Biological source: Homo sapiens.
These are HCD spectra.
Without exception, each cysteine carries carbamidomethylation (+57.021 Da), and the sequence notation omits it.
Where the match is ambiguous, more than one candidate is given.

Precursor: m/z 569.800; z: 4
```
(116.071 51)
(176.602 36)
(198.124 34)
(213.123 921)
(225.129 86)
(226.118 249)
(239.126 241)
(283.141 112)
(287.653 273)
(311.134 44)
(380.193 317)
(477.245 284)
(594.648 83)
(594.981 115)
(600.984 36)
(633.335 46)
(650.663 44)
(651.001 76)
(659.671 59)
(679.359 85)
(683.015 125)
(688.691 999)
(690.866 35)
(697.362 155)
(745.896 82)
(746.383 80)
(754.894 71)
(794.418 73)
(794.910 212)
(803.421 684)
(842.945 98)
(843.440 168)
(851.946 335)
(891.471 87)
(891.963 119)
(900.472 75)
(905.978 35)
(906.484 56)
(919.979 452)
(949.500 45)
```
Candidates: {"PQGPPPPPQGGRPHRPPQGQPP": "high"}
Modifications: none | Formula: C101H154N34O27 | Theoretical neutral mass: 2275.1723 Da | Share of listed intensity explained: 66% | Observed mass: 2275.171 Da | Stretches of unproven order: P1-Q2, G10-Q20
Labelled peaks: 116.071 y1 | 213.123 y2 | 690.866 y13 2+ | 754.894 y14 2+ | 803.421 y15 2+ | 851.946 y16 2+ | 900.472 y17 2+ | 226.118 b2 | 283.141 b3 | 380.193 b4 | 477.245 b5 | 688.691 b20 3+ | 746.383 y14-NH3 2+ | 794.910 y15-NH3 2+ | 843.440 y16-NH3 2+ | 891.963 y17-NH3 2+ | 198.124 a2